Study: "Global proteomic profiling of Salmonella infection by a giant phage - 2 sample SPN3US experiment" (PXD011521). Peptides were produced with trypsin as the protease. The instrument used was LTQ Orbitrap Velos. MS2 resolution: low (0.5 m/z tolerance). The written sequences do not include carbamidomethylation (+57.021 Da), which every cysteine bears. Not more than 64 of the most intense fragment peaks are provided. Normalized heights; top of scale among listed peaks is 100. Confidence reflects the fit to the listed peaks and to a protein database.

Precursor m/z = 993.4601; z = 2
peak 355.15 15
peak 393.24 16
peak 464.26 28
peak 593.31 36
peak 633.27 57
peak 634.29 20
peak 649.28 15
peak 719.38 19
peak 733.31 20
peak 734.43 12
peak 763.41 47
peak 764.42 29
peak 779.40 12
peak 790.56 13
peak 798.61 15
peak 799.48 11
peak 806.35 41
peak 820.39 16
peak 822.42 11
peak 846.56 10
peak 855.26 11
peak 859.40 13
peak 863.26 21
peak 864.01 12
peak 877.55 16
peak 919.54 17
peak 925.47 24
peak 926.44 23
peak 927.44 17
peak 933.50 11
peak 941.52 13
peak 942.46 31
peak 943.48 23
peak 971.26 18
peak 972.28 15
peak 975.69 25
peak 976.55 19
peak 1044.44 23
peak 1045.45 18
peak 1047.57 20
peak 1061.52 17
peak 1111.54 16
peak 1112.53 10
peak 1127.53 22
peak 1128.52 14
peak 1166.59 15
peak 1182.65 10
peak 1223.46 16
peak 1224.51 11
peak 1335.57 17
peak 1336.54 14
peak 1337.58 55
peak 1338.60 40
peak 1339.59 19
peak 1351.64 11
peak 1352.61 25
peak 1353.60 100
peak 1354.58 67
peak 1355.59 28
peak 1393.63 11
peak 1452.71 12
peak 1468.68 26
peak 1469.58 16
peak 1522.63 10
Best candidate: unassigned
Neutral mass: 1984.906 Da